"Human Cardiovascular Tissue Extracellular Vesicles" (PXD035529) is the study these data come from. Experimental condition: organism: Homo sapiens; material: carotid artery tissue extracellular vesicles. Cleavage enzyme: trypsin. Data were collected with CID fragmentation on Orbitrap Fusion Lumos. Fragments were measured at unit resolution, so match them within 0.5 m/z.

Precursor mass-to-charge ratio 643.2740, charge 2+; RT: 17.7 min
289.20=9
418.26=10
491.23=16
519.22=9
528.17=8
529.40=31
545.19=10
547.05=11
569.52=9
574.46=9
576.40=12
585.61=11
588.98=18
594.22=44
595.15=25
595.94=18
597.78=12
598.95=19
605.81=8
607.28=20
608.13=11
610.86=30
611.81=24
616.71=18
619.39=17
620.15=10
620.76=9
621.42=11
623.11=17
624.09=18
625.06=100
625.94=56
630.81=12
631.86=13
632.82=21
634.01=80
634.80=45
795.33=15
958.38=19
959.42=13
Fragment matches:
ion	m/z
y2	289.20
y3	418.26
b4	491.23
y4	519.22
y8(2+)	529.40
precursor-H2O(2+)	634.01
y6	795.33
y7	958.38
y7 iso1	959.42
Peptide matches:
1. LDVM(diox)M(ox)ETENR, strong, 90%
PTMs: dioxidation on M4 and oxidation on M5 | Molecular formula: C49H84N14O22S2 | Monoisotopic mass: 1284.5326 Da | Share of listed intensity explained: 24% | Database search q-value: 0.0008 | From protein: Lysosomal alpha-glucosidase (GAA, P10253) | Organism: Homo sapiens | Observed mass: 1284.533 Da | Residues the ladder does not order: L1-D2, M5-E6, N9-R10